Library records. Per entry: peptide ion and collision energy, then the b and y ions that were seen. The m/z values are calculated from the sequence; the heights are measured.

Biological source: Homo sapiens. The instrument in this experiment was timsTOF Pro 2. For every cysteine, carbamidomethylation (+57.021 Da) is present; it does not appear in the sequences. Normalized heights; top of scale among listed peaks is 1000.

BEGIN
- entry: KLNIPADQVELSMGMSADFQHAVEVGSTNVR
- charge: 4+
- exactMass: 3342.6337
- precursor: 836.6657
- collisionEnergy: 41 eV
# m/z intensité attribution
440.748 454 b8(2+)
469.313 1000 b4
490.282 410 b9(2+)
554.803 690 b10(2+)
566.366 358 b5
576.310 210 y5
584.807 314 y11(2+)
611.346 227 b11(2+)
633.331 310 y6
637.403 367 b6
654.862 957 b12(2+)
722.371 406 y13(2+)
732.400 301 y7
748.893 555 b14(2+)
752.430 668 b7
779.884 223 y14(2+)
814.413 406 b15(2+)
815.403 686 y15(2+)
858.919 480 y16(2+)
861.442 542 y8
880.489 415 b8
924.439 450 y17(2+)
952.950 935 y18(2+)
960.511 572 y9
979.557 349 b9
1018.470 363 y19(2+)
1031.548 39 y10
1061.986 550 y20(2+)
1108.600 236 b10
1118.528 821 y21(2+)
1168.607 153 y11
1221.684 205 b11
1306.628 323 b24(2+)
1308.716 188 b12
1384.673 127 b26(2+)
1443.734 87 y13
1496.778 114 b14
END

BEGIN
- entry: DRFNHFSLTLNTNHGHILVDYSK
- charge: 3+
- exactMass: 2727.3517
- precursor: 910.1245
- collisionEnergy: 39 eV
# m/z intensité attribution
397.208 616 y3
452.707 473 b7(2+)
509.249 1000 b8(2+)
512.235 308 y4
559.773 719 b9(2+)
616.315 534 b10(2+)
670.306 329 b5
692.354 486 y12(2+)
724.388 767 y6
749.376 308 y13(2+)
780.881 62 b13(2+)
817.374 603 b6
849.411 486 b14(2+)
904.406 699 b7
974.531 343 y8
1002.993 603 b17(2+)
1031.552 507 y9
1109.069 781 b19(2+)
1118.538 575 b9
1166.583 609 b20(2+)
END

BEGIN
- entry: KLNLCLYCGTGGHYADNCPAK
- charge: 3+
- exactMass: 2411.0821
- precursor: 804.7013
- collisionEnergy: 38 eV
# m/z intensité attribution
315.203 928 y3
469.313 1000 b4
538.235 496 y9(2+)
589.276 360 y5
612.299 690 b10(2+)
629.344 561 b5
669.321 705 b12(2+)
674.291 834 y13(2+)
704.303 403 y6
737.850 568 b13(2+)
742.428 360 b6
775.340 705 y7
892.380 65 y16(2+)
938.404 540 y8
969.435 353 b17(2+)
1028.937 561 y18(2+)
1049.451 331 b18(2+)
1085.959 626 y19(2+)
1132.484 460 y10
1142.501 950 y20(2+)
1189.505 209 y11
1223.591 568 b10
1337.634 223 b12
END

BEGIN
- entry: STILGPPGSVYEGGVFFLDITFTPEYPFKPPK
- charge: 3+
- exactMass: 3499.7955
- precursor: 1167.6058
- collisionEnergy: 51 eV
# m/z intensité attribution
302.171 1000 b3
341.218 809 y3
415.255 679 b4
472.277 679 b5
569.329 740 b6
666.382 534 b7
713.434 527 y6
723.404 412 b8
726.382 435 y12(2+)
840.438 519 y14(2+)
876.498 817 y7
1102.593 92 y9
1150.604 542 y20(2+)
1203.641 344 y10
1258.631 321 b13
1418.218 672 y25(2+)
1515.270 527 y27(2+)
1543.781 542 y28(2+)
END

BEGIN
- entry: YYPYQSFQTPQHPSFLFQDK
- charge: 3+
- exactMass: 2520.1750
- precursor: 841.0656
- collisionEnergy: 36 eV
# m/z intensité attribution
327.134 355 b2
537.267 340 y4
559.785 690 y9(2+)
587.250 325 b4
672.341 568 y11(2+)
715.309 218 b5
722.865 442 y12(2+)
786.894 300 y13(2+)
797.419 244 y6
802.341 523 b6
860.428 279 y14(2+)
903.944 1000 y15(2+)
949.409 218 b7
967.973 492 y16(2+)
981.504 843 y8
1049.505 508 y17(2+)
1077.468 254 b8
1098.031 903 y18(2+)
1118.563 223 y9
1178.515 305 b9
1246.621 107 y10
1343.674 147 y11
1444.722 396 y12
END

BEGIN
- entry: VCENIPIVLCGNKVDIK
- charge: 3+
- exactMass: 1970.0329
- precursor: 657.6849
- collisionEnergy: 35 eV
# m/z intensité attribution
260.106 205 b2
260.197 362 y2
375.224 152 y3
389.149 259 b3
467.245 195 y8(2+)
474.292 171 y4
503.192 208 b4
523.787 234 y9(2+)
573.321 201 y10(2+)
602.387 83 y5
616.276 452 b5
629.863 113 y11(2+)
678.389 1000 y12(2+)
713.329 122 b6
716.430 105 y6
734.931 217 y13(2+)
773.452 206 y7
791.953 107 y14(2+)
798.915 161 b14(2+)
826.413 144 b7
856.474 325 y15(2+)
925.481 222 b8
933.482 638 y8
936.490 201 y16(2+)
1046.566 213 y9
1145.635 164 y10
1258.719 34 y11
1355.771 130 y12
END

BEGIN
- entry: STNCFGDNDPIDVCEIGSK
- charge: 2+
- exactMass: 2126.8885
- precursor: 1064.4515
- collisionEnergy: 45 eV
# m/z intensité attribution
291.166 598 y3
404.250 302 y4
463.161 1000 b4
533.293 487 y5
610.229 344 b5
693.324 619 y6
782.277 254 b7
792.392 619 y7
896.320 354 b8
907.419 407 y8
1011.347 344 b9
1117.556 651 y10
1221.484 317 b11
1232.583 254 y11
1336.511 428 b12
1346.626 370 y12
1461.653 344 y13
1518.674 222 y14
1665.742 212 y15
END

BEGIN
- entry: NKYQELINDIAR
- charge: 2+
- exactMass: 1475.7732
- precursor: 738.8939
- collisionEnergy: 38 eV
# m/z intensité attribution
243.145 394 b2
359.240 310 y3
406.208 948 b3
474.267 319 y4
534.267 174 b4
588.310 324 y5
663.310 343 b5
701.394 394 y6
776.394 253 b6
814.478 1000 y7
889.478 596 b7
943.521 333 y8
1003.521 113 b8
1071.579 732 y9
1118.548 282 b9
1231.632 432 b10
1234.643 221 y10
END

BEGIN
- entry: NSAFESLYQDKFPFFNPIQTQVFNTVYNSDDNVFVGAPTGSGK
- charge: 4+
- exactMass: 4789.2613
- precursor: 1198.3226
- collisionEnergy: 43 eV
# m/z intensité attribution
420.188 519 b4
460.745 259 y10(2+)
546.288 383 y6
617.325 358 y7
642.299 395 b11(2+)
674.347 481 y8
749.346 574 b7
773.415 734 y9
837.894 247 b14(2+)
864.397 1000 y17(2+)
911.428 691 b15(2+)
912.410 605 b8
920.484 346 y10
968.449 580 b16(2+)
1019.552 395 y11
1133.595 62 y12
1144.545 463 y22(2+)
1363.649 426 y14
END

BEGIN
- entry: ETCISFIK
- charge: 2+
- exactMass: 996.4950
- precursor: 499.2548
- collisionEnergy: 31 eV
# m/z intensité attribution
407.265 1000 y3
494.297 538 y4
607.381 631 y5
767.412 947 y6
868.460 234 y7
END

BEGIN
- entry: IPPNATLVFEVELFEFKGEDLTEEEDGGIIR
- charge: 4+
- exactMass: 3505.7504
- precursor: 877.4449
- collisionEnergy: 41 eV
# m/z intensité attribution
444.725 703 y8(2+)
458.309 406 y4
515.330 313 y5
594.325 443 b6
630.357 681 y6
707.409 286 b7
759.400 481 y7
806.477 1000 b8
888.442 254 y8
953.545 178 b9
968.960 562 y17(2+)
1017.485 335 y9
1042.495 330 y18(2+)
1081.064 341 b19(2+)
1082.588 400 b10
1099.037 297 y19(2+)
1118.532 373 y10
1138.578 546 b20(2+)
1181.656 313 b11
1213.092 454 y21(2+)
1310.699 205 b12
1374.686 562 b24(2+)
1423.783 59 b13
END